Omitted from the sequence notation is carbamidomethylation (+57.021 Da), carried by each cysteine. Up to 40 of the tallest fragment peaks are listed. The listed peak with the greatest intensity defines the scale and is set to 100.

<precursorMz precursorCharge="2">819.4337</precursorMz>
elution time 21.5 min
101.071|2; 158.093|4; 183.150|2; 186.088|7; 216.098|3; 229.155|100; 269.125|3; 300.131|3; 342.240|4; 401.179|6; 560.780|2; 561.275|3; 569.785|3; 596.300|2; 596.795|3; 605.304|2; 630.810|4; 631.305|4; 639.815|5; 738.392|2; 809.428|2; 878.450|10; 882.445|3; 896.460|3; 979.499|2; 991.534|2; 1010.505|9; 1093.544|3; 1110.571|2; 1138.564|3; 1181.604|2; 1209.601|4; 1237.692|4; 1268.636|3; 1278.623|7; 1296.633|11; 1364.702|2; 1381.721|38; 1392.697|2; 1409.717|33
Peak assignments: 229.16 y2, 1381.72 a13, 1409.72 b13, 1296.63 b12, 1010.51 b9, 186.09 b2, 1278.62 b12-H2O, 401.18 b4, 639.82 b12-H2O(2+), 158.09 a2, 1237.69 y11, 342.24 y3, 1209.60 b11, 1268.64 a12, 1138.56 b10, 561.28 b10-NH3(2+), 569.79 b10(2+), 216.10 internal NT, 882.45 b8, 300.13 b3, 596.80 b11-NH3(2+), 1181.60 a11, 738.39 internal PDRLQQ, 1392.70 b13-NH3, 560.78 b10-H2O(2+), 605.30 b11(2+), 1110.57 a10, 596.30 b11-H2O(2+), 101.07 Imm-Q
Likeliest peptide: NANTPDRLQQASLPL
Conf.: 99%
PTMs: none
Molecular formula: C69H116N22O24
Calculated mass: 1636.8533 Da
Precursor mass error: -0.3 ppm
Intensity explained: 88%
From protein: Chymotrypsinogen A (P00766)
Protein's organism: Bos taurus
Measured neutral mass: 1636.853 Da

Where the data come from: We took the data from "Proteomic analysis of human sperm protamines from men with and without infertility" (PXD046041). Sampled organism(s): Homo sapiens. Recorded for this sample: material: sperm; extract: acid-extracted protamines, gel bands of protamine 1 and 2. Protein cleavage by chymotrypsin. These spectra were measured on Orbitrap Fusion Lumos.